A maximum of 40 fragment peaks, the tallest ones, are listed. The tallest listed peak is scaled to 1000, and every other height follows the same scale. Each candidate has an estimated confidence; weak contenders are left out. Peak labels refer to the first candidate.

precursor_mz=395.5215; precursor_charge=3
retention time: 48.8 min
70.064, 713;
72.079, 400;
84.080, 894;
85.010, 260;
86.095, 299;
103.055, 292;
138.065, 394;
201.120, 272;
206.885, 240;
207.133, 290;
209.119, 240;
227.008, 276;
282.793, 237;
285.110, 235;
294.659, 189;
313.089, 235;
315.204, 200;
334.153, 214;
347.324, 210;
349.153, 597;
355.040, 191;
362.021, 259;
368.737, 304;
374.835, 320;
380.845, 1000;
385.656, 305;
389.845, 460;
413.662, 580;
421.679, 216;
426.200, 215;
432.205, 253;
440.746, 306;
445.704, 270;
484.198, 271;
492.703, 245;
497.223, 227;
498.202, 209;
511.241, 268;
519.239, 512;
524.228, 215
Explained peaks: y3 +PAK (315.20), y8^2 (445.70), y9^2 +F (519.24), b3 +FFH (432.21), b8^2 (484.20), y2-NH3 (201.12), p-NH3^3 (389.85), immonium P (70.06), immonium K-NH3 (84.08), immonium L/I (86.10)
Candidate sequences:
1. FFHLADTPAK plus a potassium ion in place of a proton (+37.956 Da), site not determined - 90%
From protein: Methyltransferase domain-containing protein (C439_06805, M0J3F6)
Taxon: Haloferax mediterranei

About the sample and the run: Origin (species): Haloferax mediterranei ATCC 33500. Cleavage enzyme: trypsin. The data were collected using CID fragmentation.